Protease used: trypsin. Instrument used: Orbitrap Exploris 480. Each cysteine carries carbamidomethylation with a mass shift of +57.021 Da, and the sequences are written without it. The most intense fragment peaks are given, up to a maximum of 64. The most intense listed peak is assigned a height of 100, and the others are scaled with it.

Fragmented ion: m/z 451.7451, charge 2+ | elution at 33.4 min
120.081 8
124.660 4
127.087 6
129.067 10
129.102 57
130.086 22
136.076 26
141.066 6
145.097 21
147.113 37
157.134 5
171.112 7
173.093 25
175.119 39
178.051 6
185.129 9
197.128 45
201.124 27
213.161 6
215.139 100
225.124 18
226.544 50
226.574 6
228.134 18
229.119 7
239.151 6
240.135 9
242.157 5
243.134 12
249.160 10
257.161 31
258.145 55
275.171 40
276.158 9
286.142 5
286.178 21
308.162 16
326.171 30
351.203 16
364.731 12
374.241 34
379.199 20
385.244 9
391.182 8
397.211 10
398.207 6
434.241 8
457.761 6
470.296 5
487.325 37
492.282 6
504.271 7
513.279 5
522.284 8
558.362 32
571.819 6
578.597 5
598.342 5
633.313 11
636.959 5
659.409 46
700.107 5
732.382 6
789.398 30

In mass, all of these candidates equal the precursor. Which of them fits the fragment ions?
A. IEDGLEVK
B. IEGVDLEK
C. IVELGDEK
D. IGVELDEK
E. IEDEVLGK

D, IGVELDEK.

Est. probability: 99%
Fragment ions:
- y1-H2O, 129.102
- y2-H2O, 258.145
- y1, 147.113
- y7, 789.398
- y1-NH3, 130.086
- y5, 633.313
- y2, 276.158
- y3, 391.182
- y4, 504.271
- b2, 171.112
- y6, 732.382